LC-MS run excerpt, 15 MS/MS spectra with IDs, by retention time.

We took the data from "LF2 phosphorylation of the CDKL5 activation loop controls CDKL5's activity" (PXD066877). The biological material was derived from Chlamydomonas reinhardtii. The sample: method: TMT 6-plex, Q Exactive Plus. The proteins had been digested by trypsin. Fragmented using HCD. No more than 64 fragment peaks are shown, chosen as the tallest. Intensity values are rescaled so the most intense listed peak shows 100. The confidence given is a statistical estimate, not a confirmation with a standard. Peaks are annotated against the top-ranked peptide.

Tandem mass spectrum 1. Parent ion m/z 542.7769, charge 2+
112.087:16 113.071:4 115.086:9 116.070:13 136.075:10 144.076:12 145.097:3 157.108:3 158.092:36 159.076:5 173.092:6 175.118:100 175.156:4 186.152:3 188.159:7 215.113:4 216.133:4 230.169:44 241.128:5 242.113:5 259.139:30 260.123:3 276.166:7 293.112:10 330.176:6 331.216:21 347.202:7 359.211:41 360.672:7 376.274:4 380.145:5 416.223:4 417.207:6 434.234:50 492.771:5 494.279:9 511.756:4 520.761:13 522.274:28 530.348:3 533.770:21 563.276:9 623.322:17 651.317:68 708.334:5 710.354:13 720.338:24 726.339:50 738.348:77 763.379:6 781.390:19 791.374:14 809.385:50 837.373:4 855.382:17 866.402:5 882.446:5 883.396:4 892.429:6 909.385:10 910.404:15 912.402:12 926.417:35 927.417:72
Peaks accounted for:
- 175.118: y1 +R
- 276.166: y2 +T
- 347.202: y3 +A
- 434.234: y4 +S
- 563.276: y5 +E
- 726.339: y6 +Y
- 359.211: b1 +(tmt)-E
- 522.274: b2 +Y
- 651.317: b3 +E
- 738.348: b4 +S
- 809.385: b5 +A
- 157.108: y1-H2O
- 158.092: y1-NH3
- 259.139: y2-NH3
- 330.176: y3-NH3
- 416.223: y4-H2O
- 417.207: y4-NH3
- 708.334: y6-H2O
- 720.338: b4-H2O
- 791.374: b5-H2O
- 892.429: b6-H2O
- 331.216: a1
- 494.279: a2
- 623.322: a3
- 710.354: a4
- 781.390: a5
- 533.770: precursor-H2O 2+
- 145.097: internal-AT-CO
- 159.076: internal-SA
- 173.092: internal-AT
- 242.113: internal-SAT-H2O
- 260.123: internal-SAT
- 293.112: internal-YE
- 380.145: internal-YES
- 112.087: imm. R-NH3
- 136.075: imm. Y
- 230.169: cleaved tag
Possible identities:
  (tmt)-EYESATR - firm
Backbone bonds with an ion: 6 of 6 | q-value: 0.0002

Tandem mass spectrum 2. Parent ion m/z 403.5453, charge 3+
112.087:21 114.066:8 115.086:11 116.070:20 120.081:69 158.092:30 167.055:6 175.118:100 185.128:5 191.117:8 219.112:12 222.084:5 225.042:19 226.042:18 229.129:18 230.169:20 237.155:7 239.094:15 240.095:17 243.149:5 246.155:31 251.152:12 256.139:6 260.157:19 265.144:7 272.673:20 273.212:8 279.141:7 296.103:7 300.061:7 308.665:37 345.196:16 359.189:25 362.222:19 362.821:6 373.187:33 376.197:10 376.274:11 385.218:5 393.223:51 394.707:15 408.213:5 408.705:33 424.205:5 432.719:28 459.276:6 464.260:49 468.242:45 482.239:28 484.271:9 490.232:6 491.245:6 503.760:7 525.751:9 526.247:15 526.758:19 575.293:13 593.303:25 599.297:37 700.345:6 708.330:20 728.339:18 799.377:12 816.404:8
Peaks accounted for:
- 175.118: y1 +R
- 246.155: y2 +A
- 393.223: y3 +F
- 464.260: y4 +A
- 593.303: y5 +E
- 708.330: y6 +D
- 432.719: y7 2+ +R
- 345.196: b1 +(tmt)-D
- 251.152: b2 2+ +R
- 308.665: b3 2+ +D
- 373.187: b4 2+ +E
- 816.404: b5 +A
- 408.705: b5 2+
- 482.239: b6 2+ +F
- 158.092: y1-NH3
- 229.129: y2-NH3
- 376.197: y3-NH3
- 575.293: y5-H2O
- 424.205: y7-NH3 2+
- 484.271: b2-NH3
- 599.297: b3-NH3
- 728.339: b4-NH3
- 799.377: b5-NH3
- 191.117: internal-AF-CO
- 219.112: internal-AF
- 112.087: imm. R-NH3
- 120.081: imm. F
- 230.169: cleaved tag
Possible identities:
  (tmt)-DRDEAFAR - firm
Backbone bonds with an ion: 7 of 7 | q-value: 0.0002

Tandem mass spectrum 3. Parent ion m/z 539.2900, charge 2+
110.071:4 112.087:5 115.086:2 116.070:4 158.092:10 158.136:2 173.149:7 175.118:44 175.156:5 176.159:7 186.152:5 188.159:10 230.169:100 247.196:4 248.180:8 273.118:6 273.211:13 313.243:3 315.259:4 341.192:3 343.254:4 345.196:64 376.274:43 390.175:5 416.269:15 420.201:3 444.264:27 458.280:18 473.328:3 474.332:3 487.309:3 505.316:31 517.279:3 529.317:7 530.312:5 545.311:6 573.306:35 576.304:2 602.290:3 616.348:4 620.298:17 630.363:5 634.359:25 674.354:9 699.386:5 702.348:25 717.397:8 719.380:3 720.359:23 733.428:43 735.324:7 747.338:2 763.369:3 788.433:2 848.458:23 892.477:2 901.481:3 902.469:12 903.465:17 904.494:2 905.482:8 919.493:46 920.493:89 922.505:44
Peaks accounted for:
- 175.118: y1 +R
- 620.298: y6
- 735.324: y7 +D
- 343.254: b1 +(tmt)-L
- 458.280: b2 +D
- 529.317: b3 +A
- 630.363: b4 +T
- 717.397: b5 +S
- 788.433: b6 +A
- 903.465: b7 +D
- 158.092: y1-NH3
- 273.118: y2-NH3
- 602.290: y6-H2O
- 699.386: b5-H2O
- 315.259: a1
- 112.087: imm. R-NH3
- 230.169: cleaved tag
Possible identities:
  (tmt)-LDATSADR - firm
Backbone bonds with an ion: 7 of 7 | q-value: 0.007

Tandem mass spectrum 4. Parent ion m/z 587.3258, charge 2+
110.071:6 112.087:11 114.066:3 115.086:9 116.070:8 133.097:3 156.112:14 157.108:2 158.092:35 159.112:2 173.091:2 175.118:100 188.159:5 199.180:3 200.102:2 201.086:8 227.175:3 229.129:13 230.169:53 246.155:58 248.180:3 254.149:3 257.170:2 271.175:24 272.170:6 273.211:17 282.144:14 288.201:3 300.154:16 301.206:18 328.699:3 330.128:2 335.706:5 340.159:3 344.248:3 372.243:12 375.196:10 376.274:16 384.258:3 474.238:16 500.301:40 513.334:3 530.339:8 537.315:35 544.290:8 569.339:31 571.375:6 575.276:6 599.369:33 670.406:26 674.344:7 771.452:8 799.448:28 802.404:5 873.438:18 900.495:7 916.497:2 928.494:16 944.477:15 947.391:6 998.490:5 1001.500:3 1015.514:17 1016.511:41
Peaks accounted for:
- 175.118: y1 +R
- 246.155: y2 +A
- 375.196: y3 +E
- 575.276: y5 +AE
- 674.344: y6 +V
- 802.404: y7 +Q
- 873.438: y8 +A
- 301.206: b1 +(tmt)-A
- 372.243: b2 +A
- 500.301: b3 +Q
- 599.369: b4 +V
- 670.406: b5 +A
- 799.448: b6 +E
- 928.494: b7 +E
- 157.108: y1-H2O
- 158.092: y1-NH3
- 229.129: y2-NH3
- 273.211: a1
- 344.248: a2
- 571.375: a4
- 771.452: a6
- 900.495: a7
- 173.091: internal-AE-CO
- 200.102: internal-AQ
- 201.086: internal-AE
- 282.144: internal-VAE-H2O
- 300.154: internal-VAE
- 330.128: internal-AEE
- 112.087: imm. R-NH3
- 230.169: cleaved tag
Possible identities:
  (tmt)-AAQVAEEAR - firm
Backbone bonds with an ion: 8 of 8 | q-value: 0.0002

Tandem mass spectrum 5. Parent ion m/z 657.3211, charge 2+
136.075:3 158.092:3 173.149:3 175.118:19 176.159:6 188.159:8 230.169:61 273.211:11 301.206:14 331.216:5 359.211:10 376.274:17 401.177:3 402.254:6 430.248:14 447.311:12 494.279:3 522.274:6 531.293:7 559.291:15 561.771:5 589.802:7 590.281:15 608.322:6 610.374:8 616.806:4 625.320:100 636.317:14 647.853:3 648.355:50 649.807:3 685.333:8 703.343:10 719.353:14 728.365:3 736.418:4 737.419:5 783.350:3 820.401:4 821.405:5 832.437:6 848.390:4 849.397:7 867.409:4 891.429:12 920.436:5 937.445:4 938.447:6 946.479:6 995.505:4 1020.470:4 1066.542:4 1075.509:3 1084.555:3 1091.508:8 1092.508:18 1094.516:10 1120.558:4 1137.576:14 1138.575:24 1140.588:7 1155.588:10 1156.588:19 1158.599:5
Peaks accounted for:
- 175.118: y1 +R
- 359.211: b1 +(tmt)-E
- 522.274: b2 +Y
- 636.317: b3 +N
- 783.350: b4 +M(ox)
- 158.092: y1-NH3
- 401.177: y3-NH3
- 728.365: y6-CH4SO
- 891.429: y7-CH4SO
- 719.353: b4-CH4SO
- 832.437: b5-CH4SO
- 946.479: b6-CH4SO
- 331.216: a1
- 494.279: a2
- 608.322: a3
- 625.320: precursor-CH4SO 2+
- 136.075: imm. Y
- 230.169: cleaved tag
Possible identities:
  (tmt)-EYNM(ox)LNER - good
Backbone bonds with an ion: 5 of 7 | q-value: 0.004

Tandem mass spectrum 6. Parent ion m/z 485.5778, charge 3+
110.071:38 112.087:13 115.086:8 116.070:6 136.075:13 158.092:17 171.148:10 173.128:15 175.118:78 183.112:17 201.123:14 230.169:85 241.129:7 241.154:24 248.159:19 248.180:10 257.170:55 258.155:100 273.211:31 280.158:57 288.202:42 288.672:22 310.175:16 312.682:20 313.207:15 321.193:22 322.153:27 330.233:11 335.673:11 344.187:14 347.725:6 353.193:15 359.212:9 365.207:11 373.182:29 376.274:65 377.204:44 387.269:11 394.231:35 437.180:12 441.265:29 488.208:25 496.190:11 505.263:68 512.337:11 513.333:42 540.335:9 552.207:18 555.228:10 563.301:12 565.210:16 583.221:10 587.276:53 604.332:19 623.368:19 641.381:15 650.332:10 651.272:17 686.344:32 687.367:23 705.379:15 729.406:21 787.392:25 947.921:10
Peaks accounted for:
- 175.118: y1 +R
- 322.153: y2 +M(ox)
- 437.180: y3 +D
- 552.207: y4 +D
- 651.272: y5 +V
- 377.204: b1 +(tmt)-M(ox)
- 505.263: b2 +Q
- 604.332: b3 +V
- 705.379: b4 +T
- 158.092: y1-NH3
- 258.155: y2-CH4SO
- 373.182: y3-CH4SO
- 488.208: y4-CH4SO
- 587.276: y5-CH4SO
- 686.344: y6-CH4SO
- 787.392: y7-CH4SO
- 441.265: b2-CH4SO
- 540.335: b3-CH4SO
- 641.381: b4-CH4SO
- 687.367: b4-H2O
- 112.087: imm. R-NH3
- 230.169: cleaved tag
Possible identities:
  (tmt)-M(ox)QVTVVDDM(ox)R - firm
Backbone bonds with an ion: 9 of 9 | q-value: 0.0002

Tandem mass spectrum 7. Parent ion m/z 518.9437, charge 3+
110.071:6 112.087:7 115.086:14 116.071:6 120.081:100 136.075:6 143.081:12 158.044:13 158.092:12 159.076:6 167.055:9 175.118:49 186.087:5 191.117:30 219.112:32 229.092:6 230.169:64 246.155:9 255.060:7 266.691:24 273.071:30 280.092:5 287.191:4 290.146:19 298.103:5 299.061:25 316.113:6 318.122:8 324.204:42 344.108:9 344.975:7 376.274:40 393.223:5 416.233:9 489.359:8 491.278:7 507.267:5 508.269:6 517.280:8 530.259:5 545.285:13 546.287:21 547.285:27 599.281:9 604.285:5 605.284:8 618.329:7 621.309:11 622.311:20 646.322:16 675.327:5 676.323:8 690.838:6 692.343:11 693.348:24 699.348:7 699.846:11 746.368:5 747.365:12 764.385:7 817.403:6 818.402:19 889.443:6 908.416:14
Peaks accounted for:
- 376.274: y1 +K(tmt)
- 266.691: y2 2+ +R
- 324.204: y3 2+ +D
- 287.191: b1 +(tmt)-G
- 416.233: b2 +E
- 517.280: b3 +T
- 646.322: b4 +E
- 908.416: b6 +FD
- 618.329: a4
- 112.087: imm. R-NH3
- 120.081: imm. F
- 230.169: cleaved tag
Possible identities:
  (tmt)-GETEFDDRK(tmt) - firm
Backbone bonds with an ion: 7 of 8 | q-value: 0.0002

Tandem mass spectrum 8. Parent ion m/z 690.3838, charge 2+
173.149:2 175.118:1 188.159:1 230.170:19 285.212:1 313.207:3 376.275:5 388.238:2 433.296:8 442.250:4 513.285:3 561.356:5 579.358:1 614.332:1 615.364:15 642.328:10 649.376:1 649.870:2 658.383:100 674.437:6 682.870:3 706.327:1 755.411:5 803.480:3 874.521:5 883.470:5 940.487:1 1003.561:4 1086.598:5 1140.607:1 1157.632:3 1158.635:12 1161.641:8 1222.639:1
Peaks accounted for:
- 376.275: y1 +K(tmt)
- 433.296: y2 +G
- 561.356: y3 +Q
- 674.437: y4 +L
- 803.480: y5 +E
- 874.521: y6 +A
- 1003.561: y7 +E
- 706.327: b4
- 442.250: b2-CH4SO
- 513.285: b3-CH4SO
- 642.328: b4-CH4SO
- 755.411: b5-CH4SO
- 883.470: b6-CH4SO
- 940.487: b7-CH4SO
- 658.383: precursor-CH4SO 2+
- 230.170: cleaved tag
Possible identities:
  (tmt)-M(ox)EAELQGK(tmt) - good
Backbone bonds with an ion: 7 of 7 | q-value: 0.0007

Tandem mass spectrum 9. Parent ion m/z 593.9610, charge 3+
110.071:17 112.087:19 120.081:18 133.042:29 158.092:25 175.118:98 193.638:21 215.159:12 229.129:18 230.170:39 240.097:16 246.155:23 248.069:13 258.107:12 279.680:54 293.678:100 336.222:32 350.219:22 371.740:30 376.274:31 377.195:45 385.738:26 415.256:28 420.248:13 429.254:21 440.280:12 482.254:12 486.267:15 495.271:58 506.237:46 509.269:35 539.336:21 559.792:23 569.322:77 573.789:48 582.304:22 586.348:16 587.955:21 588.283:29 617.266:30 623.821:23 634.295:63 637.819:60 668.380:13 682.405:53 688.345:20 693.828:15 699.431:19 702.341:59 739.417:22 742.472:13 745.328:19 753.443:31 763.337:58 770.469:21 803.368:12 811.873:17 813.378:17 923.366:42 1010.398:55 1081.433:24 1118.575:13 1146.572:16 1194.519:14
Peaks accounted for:
- 175.118: y1 +R
- 246.155: y2 +A
- 377.195: y3 +M
- 506.237: y4 +E
- 634.295: y5 +Q
- 763.337: y6 +E
- 923.366: y7 +C(cam)
- 1010.398: y8 +S
- 1081.433: y9 +A
- 1194.519: y10 +L
- 193.638: b1 2+ +(tmt)-R
- 586.348: b3 +AE
- 293.678: b3 2+
- 699.431: b4 +L
- 350.219: b4 2+
- 770.469: b5 +A
- 385.738: b5 2+
- 429.254: b6 2+ +S
- 509.269: b7 2+ +C(cam)
- 1146.572: b8 +E
- 573.789: b8 2+
- 637.819: b9 2+ +Q
- 702.341: b10 2+ +E
- 158.092: y1-NH3
- 229.129: y2-NH3
- 617.266: y5-NH3
- 745.328: y6-H2O
- 440.280: b2-NH3
- 569.322: b3-NH3
- 682.405: b4-NH3
- 753.443: b5-NH3
- 420.248: b6-H2O 2+
- 693.828: b10-NH3 2+
- 742.472: a5
- 1118.575: a8
- 587.955: precursor-H2O 3+
- 588.283: precursor-NH3 3+
- 240.097: internal-EQ-H2O
- 248.069: internal-SC(cam)
- 258.107: internal-EQ
- 112.087: imm. R-NH3
- 133.042: imm. C(cam)
- 230.170: cleaved tag
Possible identities:
  (tmt)-RAELASC(cam)EQEMAR - firm
Backbone bonds with an ion: 11 of 12 | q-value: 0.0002

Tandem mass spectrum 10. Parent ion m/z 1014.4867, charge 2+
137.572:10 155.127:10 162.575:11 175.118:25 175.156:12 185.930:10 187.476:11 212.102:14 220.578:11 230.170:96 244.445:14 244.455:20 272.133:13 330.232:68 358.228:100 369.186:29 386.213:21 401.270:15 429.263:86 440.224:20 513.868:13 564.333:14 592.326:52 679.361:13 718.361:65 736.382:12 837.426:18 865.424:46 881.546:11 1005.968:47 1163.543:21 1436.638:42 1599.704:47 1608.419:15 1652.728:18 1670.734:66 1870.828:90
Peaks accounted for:
- 175.118: y1 +R
- 386.213: y3 +PN
- 718.361: y7
- 1163.543: y11
- 1436.638: y14 +SGE
- 1599.704: y15 +Y
- 1670.734: y16 +A
- 358.228: b1 +(tmt)-Q
- 429.263: b2 +A
- 592.326: b3 +Y
- 679.361: b4 +S
- 736.382: b5 +G
- 865.424: b6 +E
- 272.133: y2-NH3
- 369.186: y3-NH3
- 440.224: y4-NH3
- 1652.728: y16-H2O
- 330.232: a1
- 401.270: a2
- 564.333: a3
- 837.426: a6
- 1005.968: precursor-NH3 2+
- 212.102: internal-PN
- 230.170: cleaved tag
Possible identities:
  (tmt)-QAYSGETQSEGGFAPNR - firm
Backbone bonds with an ion: 9 of 16 | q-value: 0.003

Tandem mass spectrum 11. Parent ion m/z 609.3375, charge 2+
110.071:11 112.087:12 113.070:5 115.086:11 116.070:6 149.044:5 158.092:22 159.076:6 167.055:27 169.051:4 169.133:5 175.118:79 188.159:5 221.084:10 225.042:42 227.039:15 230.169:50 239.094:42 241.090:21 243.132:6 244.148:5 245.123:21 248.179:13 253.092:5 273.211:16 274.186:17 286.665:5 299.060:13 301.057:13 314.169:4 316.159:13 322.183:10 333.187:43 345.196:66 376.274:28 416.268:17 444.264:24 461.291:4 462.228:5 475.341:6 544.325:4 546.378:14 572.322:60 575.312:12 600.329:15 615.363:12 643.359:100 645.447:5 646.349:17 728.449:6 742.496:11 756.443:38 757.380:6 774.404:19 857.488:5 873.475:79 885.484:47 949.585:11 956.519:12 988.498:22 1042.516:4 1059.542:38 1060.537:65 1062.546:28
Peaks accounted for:
- 175.118: y1 +R
- 333.187: y3 +AS
- 462.228: y4 +E
- 575.312: y5 +L
- 646.349: y6 +A
- 774.404: y7 +Q
- 873.475: y8 +V
- 345.196: b1 +(tmt)-D
- 444.264: b2 +V
- 572.322: b3 +Q
- 643.359: b4 +A
- 756.443: b5 +L
- 885.484: b6 +E
- 956.519: b7 +A
- 158.092: y1-NH3
- 245.123: y2-NH3
- 316.159: y3-NH3
- 757.380: y7-NH3
- 416.268: a2
- 544.325: a3
- 615.363: a4
- 728.449: a5
- 857.488: a6
- 600.329: precursor-H2O 2+
- 159.076: internal-AS
- 243.132: internal-LE
- 314.169: internal-ALE
- 112.087: imm. R-NH3
- 230.169: cleaved tag
Possible identities:
  (tmt)-DVQALEASR - firm
Backbone bonds with an ion: 8 of 8 | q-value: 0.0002

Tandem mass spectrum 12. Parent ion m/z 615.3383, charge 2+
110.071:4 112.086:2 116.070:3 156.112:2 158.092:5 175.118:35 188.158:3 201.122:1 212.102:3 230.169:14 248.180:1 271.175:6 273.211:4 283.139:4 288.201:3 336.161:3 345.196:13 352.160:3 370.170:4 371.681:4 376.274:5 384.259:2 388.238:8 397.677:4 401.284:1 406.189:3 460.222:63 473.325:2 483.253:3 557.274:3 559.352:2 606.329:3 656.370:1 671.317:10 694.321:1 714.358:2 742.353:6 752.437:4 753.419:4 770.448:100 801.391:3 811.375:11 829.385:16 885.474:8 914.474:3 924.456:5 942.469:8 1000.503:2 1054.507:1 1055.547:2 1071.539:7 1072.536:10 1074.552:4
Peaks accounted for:
- 175.118: y1 +R
- 288.201: y2 +L
- 401.284: y3 +L
- 559.352: y5 +AS
- 770.448: y7 +PN
- 885.474: y8 +D
- 345.196: b1 +(tmt)-D
- 460.222: b2 +D
- 557.274: b3 +P
- 671.317: b4 +N
- 742.353: b5 +A
- 829.385: b6 +S
- 942.469: b7 +L
- 1055.547: b8 +L
- 158.092: y1-NH3
- 271.175: y2-NH3
- 384.259: y3-NH3
- 656.370: y6-NH3
- 752.437: y7-H2O
- 753.419: y7-NH3
- 811.375: b6-H2O
- 924.456: b7-H2O
- 714.358: a5
- 801.391: a6
- 914.474: a7
- 606.329: precursor-H2O 2+
- 201.122: internal-SL
- 212.102: internal-PN
- 283.139: internal-PNA
- 370.170: internal-PNAS
- 483.253: internal-PNASL
- 112.086: imm. R-NH3
- 230.169: cleaved tag
Possible identities:
  (tmt)-DDPNASLLR - firm
Backbone bonds with an ion: 8 of 8 | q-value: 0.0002

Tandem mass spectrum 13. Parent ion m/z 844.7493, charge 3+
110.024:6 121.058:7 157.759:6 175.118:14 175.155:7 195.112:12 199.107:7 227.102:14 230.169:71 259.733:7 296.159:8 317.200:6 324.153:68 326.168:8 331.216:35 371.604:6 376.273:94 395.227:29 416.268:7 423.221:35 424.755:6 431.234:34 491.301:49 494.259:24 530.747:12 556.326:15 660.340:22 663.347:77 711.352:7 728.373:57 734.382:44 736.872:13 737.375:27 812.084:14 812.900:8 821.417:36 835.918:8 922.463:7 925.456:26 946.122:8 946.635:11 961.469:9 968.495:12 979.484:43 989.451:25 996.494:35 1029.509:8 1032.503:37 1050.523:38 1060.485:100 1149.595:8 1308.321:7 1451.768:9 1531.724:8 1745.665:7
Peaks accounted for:
- 376.273: y1 +K(tmt)
- 491.301: y2 +D
- 663.347: y4 +GD
- 734.382: y5 +A
- 821.417: y6 +S
- 922.463: y7 +T
- 979.484: y8 +G
- 1050.523: y9 +A
- 1149.595: y10 +V
- 736.872: y13 2+ +PPE
- 331.216: b1 +(tmt)-T
- 556.326: b3 +PQ
- 728.373: b5 +GD
- 989.451: b7 +M(ox)N
- 1060.485: b8 +A
- 961.469: y8-H2O
- 1032.503: y9-H2O
- 711.352: b5-NH3
- 925.456: b7-CH4SO
- 996.494: b8-CH4SO
- 195.112: internal-PP
- 199.107: internal-PE-CO
- 227.102: internal-PE
- 324.153: internal-PPE
- 326.168: internal-PEV
- 423.221: internal-PPEV
- 494.259: internal-PPEVA
- 230.169: cleaved tag
Possible identities:
  (tmt)-TPQGDM(ox)NAPPEVAGTSAGDDK(tmt) - firm
Backbone bonds with an ion: 14 of 20 | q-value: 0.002

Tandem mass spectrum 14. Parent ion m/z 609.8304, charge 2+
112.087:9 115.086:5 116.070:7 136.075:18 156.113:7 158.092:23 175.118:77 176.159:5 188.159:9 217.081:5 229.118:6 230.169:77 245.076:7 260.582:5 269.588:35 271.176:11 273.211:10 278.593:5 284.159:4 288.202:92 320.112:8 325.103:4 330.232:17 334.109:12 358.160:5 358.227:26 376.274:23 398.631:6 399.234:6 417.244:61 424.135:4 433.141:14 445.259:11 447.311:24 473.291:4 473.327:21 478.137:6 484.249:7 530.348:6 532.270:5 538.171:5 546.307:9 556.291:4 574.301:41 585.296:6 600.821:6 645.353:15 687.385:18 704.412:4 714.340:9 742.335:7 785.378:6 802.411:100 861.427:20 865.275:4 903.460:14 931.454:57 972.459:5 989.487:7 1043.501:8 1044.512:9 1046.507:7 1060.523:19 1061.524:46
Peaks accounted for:
- 175.118: y1 +R
- 288.202: y2 +L
- 417.244: y3 +E
- 532.270: y4 +D
- 645.353: y5 +L
- 861.427: y7 +SE
- 358.227: b1 +(tmt)-Q
- 445.259: b2 +S
- 574.301: b3 +E
- 687.385: b4 +L
- 802.411: b5 +D
- 931.454: b6 +E
- 158.092: y1-NH3
- 271.176: y2-NH3
- 399.234: y3-H2O
- 556.291: b3-H2O
- 785.378: b5-NH3
- 330.232: a1
- 546.307: a3
- 903.460: a6
- 600.821: precursor-H2O 2+
- 217.081: internal-SE
- 229.118: internal-LD
- 245.076: internal-DE
- 358.160: internal-ELD
- 112.087: imm. R-NH3
- 230.169: cleaved tag
Possible identities:
  (tmt)-QSELDELR - firm
Backbone bonds with an ion: 7 of 7 | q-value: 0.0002

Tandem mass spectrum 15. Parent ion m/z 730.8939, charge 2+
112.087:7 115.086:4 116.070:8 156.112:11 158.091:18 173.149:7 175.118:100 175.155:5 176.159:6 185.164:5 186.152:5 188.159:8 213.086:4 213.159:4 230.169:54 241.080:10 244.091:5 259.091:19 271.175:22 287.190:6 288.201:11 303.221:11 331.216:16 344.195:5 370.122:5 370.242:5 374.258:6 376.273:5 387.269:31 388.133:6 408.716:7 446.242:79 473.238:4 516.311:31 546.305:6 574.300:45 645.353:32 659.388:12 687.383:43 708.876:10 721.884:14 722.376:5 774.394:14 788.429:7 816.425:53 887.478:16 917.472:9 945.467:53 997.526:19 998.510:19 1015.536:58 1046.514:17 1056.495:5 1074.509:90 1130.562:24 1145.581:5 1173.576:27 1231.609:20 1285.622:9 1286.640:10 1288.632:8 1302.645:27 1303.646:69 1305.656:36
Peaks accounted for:
- 175.118: y1 +R
- 288.201: y2 +L
- 387.269: y3 +V
- 516.311: y4 +E
- 645.353: y5 +E
- 774.394: y6 +E
- 887.478: y7 +L
- 1015.536: y8 +Q
- 1130.562: y9 +D
- 331.216: b1 +(tmt)-T
- 446.242: b2 +D
- 574.300: b3 +Q
- 687.383: b4 +L
- 816.425: b5 +E
- 945.467: b6 +E
- 1074.509: b7 +E
- 1173.576: b8 +V
- 158.091: y1-NH3
- 271.175: y2-NH3
- 370.242: y3-NH3
- 997.526: y8-H2O
- 998.510: y8-NH3
- 1056.495: b7-H2O
- 303.221: a1
- 546.305: a3
- 659.388: a4
- 788.429: a5
- 917.472: a6
- 1046.514: a7
- 1145.581: a8
- 721.884: precursor-H2O 2+
- 722.376: precursor-NH3 2+
- 185.164: internal-VL-CO
- 213.159: internal-VL
- 241.080: internal-EE-H2O
- 244.091: internal-DQ
- 259.091: internal-EE
- 370.122: internal-EEE-H2O
- 388.133: internal-EEE
- 112.087: imm. R-NH3
- 230.169: cleaved tag
Possible identities:
  (tmt)-TDQLEEEVLR - firm
Backbone bonds with an ion: 9 of 9 | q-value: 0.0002